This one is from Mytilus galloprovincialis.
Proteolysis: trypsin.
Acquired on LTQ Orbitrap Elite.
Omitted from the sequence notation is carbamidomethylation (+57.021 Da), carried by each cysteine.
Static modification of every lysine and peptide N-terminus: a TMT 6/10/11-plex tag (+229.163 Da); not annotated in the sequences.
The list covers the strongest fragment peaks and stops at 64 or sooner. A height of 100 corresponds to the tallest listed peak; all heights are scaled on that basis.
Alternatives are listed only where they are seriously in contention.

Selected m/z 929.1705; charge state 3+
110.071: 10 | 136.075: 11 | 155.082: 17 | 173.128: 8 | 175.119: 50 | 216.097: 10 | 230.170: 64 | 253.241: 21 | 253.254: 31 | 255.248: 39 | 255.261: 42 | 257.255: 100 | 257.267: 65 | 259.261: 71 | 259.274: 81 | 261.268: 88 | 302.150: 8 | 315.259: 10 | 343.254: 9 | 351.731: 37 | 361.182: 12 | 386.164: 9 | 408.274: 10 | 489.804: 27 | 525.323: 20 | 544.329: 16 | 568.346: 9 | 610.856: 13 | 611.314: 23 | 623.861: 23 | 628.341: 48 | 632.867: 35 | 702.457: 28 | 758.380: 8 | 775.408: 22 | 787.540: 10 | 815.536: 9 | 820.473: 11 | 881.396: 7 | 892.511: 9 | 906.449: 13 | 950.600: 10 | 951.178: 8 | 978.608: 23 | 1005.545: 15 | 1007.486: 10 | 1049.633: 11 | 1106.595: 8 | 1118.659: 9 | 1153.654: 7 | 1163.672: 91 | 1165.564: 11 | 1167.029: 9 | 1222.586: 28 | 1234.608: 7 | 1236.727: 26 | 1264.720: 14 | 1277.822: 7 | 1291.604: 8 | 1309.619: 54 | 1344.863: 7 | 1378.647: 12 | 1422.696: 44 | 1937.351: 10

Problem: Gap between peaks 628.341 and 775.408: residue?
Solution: The two peaks differ by 147.067; this matches phenylalanine (F), residue mass 147.068.

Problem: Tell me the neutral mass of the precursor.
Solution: That works out to 2784.490 Da: (m/z − 1.00728) × 3.

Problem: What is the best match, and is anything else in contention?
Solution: KDLYANTVLSGGTTMFPGIADR (confidence 0.99)

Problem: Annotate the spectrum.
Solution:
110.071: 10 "none" | 136.075: 11 "imm(Y)" | 155.082: 17 "int PG" | 173.128: 8 "none" | 175.119: 50 "y1+" | 216.097: 10 "int NT" | 230.170: 64 "cleaved tag" | 253.241: 21 "none" | 253.254: 31 "none" | 255.248: 39 "none" | 255.261: 42 "none" | 257.255: 100 "none" | 257.267: 65 "none" | 259.261: 71 "none" | 259.274: 81 "none" | 261.268: 88 "none" | 302.150: 8 "int FPG" | 315.259: 10 "none" | 343.254: 9 "none" | 351.731: 37 "b2++" | 361.182: 12 "y3+" | 386.164: 9 "none" | 408.274: 10 "b3++" | 489.804: 27 "b4++" | 525.323: 20 "b5++" | 544.329: 16 "none" | 568.346: 9 "none" | 610.856: 13 "none" | 611.314: 23 "y6-NH3+" | 623.861: 23 "b7-H2O++" | 628.341: 48 "y6+" | 632.867: 35 "b7++" | 702.457: 28 "b2+" | 758.380: 8 "y7-NH3+" | 775.408: 22 "y7+" | 787.540: 10 "a3+" | 815.536: 9 "b3+" | 820.473: 11 "none" | 881.396: 7 "none" | 892.511: 9 "none" | 906.449: 13 "y8+" | 950.600: 10 "a4+" | 951.178: 8 "none" | 978.608: 23 "b4+" | 1005.545: 15 "none" | 1007.486: 10 "none" | 1049.633: 11 "b5+" | 1106.595: 8 "none" | 1118.659: 9 "none" | 1153.654: 7 "none" | 1163.672: 91 "b6+" | 1165.564: 11 "y11+" | 1167.029: 9 "none" | 1222.586: 28 "y12+" | 1234.608: 7 "none" | 1236.727: 26 "a7+" | 1264.720: 14 "b7+" | 1277.822: 7 "none" | 1291.604: 8 "y13-H2O+" | 1309.619: 54 "y13+" | 1344.863: 7 "none" | 1378.647: 12 "none" | 1422.696: 44 "y14+" | 1937.351: 10 "none"

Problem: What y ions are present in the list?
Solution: y1, y3, y6, y7, y8, y11, y12, y13 and y14.

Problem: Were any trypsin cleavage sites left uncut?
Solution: Cleavage was missed after K1, for a total of 1.